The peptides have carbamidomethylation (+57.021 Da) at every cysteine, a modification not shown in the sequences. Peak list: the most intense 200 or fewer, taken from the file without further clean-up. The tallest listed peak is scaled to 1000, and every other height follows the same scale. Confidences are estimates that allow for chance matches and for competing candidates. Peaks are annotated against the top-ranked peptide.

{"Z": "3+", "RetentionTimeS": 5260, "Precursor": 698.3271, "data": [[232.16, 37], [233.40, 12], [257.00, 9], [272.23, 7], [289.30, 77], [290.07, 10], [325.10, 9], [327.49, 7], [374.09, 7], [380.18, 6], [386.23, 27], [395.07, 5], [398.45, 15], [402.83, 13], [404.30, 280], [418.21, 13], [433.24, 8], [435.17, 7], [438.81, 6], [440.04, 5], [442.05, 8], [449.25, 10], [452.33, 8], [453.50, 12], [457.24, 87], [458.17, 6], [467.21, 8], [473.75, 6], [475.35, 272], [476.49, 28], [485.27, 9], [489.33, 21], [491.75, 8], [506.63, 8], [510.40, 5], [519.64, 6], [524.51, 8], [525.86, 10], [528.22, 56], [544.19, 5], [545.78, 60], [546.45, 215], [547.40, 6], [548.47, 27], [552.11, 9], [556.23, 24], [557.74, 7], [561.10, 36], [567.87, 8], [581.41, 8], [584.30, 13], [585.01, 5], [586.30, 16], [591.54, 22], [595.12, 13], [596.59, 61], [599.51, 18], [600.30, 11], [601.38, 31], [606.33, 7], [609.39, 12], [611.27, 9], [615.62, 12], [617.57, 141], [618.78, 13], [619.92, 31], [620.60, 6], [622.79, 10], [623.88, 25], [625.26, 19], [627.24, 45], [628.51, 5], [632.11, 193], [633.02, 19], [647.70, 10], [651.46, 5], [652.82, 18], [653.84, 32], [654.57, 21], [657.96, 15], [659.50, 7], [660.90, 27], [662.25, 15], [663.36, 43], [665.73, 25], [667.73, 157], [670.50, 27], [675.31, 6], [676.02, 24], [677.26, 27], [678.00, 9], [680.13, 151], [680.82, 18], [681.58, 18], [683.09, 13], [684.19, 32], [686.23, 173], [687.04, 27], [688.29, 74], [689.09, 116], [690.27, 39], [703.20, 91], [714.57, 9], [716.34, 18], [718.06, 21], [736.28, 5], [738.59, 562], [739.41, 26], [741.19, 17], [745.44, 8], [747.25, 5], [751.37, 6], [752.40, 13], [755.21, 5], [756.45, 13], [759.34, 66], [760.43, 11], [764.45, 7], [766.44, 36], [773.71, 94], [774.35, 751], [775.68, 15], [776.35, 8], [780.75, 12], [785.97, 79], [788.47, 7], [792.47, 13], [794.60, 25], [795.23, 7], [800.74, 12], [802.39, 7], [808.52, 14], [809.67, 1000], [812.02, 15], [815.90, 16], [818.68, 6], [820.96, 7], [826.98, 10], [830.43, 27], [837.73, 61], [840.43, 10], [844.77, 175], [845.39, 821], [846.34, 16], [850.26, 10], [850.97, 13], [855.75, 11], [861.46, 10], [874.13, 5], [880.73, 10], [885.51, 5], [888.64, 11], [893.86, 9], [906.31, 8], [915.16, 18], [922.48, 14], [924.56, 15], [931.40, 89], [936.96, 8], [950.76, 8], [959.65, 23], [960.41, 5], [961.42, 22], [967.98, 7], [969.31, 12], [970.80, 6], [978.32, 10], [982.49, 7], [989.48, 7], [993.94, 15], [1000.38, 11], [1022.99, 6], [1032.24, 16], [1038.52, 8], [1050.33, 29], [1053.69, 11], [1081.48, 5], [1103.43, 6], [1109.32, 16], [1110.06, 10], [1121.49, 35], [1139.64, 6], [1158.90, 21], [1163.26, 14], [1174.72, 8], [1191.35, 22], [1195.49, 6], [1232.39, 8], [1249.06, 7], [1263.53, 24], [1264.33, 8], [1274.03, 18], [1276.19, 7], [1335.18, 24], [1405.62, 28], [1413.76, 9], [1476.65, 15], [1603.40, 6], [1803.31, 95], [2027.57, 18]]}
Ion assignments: 809.67 b20^2 | 845.39 b21^2 | 774.35 b19^2 | 738.59 b18^2 | 404.30 y4 | 475.35 y5 | 546.45 y6 | 667.73 b16^2 | 617.57 y7 | 703.20 b17^2 | 931.40 b23^2 | 457.24 y5-H2O | 289.30 y3 | 759.34 y9 | 528.22 y6-H2O | 232.16 y2 | 1121.49 b13 | 476.49 y5+i | 1405.62 b17 | 670.50 y8-H2O | 830.43 y10 | 386.23 y4-H2O | 1263.53 b15 | 760.43 y9+i | 1264.33 b15+i | 547.40 y6+i | 458.17 y5-H2O+i
Plausible peptides: {"GGYGRLGGGGDSSAAAAAAAADGGR": "fair, 70%", "GGYGGLGRGGDSSAAAAAAAADGGR": "speculative, 20%"}
Another sequence also explains some of the peaks.
Measured neutral mass: 2091.959 Da

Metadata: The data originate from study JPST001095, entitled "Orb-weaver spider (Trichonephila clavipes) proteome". The analysed material came from Trichonephila clavipes. Sample details: material: dragline silk. Peptides were generated by digestion with trypsin. Data were collected on LTQ Orbitrap. Expect fragment mass errors of up to 0.5 m/z.